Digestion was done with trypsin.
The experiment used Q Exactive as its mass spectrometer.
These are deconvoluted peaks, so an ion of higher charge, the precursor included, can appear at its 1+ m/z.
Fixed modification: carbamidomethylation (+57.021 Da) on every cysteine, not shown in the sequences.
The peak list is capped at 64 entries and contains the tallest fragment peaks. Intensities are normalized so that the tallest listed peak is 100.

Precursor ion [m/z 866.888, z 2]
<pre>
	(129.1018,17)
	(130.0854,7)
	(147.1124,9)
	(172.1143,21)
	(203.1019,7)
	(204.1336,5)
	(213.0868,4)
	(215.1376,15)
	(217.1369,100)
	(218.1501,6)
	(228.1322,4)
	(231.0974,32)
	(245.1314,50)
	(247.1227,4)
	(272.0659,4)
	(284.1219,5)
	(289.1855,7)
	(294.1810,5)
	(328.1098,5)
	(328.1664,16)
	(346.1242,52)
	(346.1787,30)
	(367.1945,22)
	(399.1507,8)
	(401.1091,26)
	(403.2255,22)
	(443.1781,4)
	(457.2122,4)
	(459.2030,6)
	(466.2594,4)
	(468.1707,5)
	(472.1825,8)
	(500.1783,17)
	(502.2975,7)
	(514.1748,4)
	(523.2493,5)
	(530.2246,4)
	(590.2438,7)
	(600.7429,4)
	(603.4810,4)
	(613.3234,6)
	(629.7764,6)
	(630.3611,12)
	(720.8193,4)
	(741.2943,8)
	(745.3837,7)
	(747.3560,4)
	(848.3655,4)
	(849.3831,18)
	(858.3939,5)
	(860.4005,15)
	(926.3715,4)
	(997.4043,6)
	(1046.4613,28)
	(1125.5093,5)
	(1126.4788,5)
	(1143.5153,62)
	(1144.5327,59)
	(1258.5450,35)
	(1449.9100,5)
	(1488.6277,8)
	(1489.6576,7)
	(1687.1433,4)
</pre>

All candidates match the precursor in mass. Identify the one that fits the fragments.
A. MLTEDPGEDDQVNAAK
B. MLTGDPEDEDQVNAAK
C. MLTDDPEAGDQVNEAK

Answer: A

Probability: 99%
Ion assignments: 217.14 (a2) | 1143.52 (y11) | 346.12 (internal TED) | 245.13 (b2) | 1258.55 (y12) | 231.10 (internal TE) | 346.18 (b3) | 1046.46 (y10) | 403.23 (y4) | 129.10 (y1-H2O) | 328.17 (b3-H2O) | 215.14 (internal LT) | 860.40 (y8) | 630.36 (y6) | 147.11 (y1) | 1488.63 (y14) | 399.15 (internal EDPG) | 289.19 (y3) | 745.38 (y7) | 590.24 (b5) | 203.10 (internal TE-CO) | 502.30 (y5) | 130.09 (y1-NH3) | 629.78 (y12^2+) | 459.20 (internal LTED) | 218.15 (y2) | 613.32 (y6-NH3) | 1126.48 (y11-NH3) | 1125.51 (y11-H2O) | 328.11 (internal TED-H2O) | 284.12 (internal PGE) | 457.21 (b4-H2O) | 228.13 (internal QV) | 213.09 (internal DP) | 443.18 (internal TEDP) | 514.17 (internal PGEDD)